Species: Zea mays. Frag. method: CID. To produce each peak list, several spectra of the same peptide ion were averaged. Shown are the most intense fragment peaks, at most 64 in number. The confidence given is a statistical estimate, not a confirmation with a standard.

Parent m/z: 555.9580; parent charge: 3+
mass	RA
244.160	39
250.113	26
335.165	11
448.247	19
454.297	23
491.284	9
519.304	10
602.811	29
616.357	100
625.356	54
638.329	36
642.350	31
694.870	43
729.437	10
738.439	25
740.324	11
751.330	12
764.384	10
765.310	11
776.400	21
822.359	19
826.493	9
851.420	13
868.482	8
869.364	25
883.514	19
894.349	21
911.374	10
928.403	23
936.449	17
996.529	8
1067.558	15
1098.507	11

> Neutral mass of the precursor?
1664.852 Da. Working: subtract the proton mass 1.00728 from the m/z, then multiply by 3.

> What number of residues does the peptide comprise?
Residues: 15.

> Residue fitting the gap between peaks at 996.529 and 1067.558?
The two peaks differ by 71.029; this matches alanine (A), residue mass 71.037.

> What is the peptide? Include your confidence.
NYIAHAEELGNPIPK
Match probability: 99%
Close rivals: none in contention

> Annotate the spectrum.
y2	244.160
a2	250.113
y4	454.297
y11^2	602.811
y6	625.356
y12^2	638.329
y13^2	694.870
y7	738.439
y14^2	776.400
b8-17	911.374
b8	928.403
y9	996.529
y10	1067.558
b10	1098.507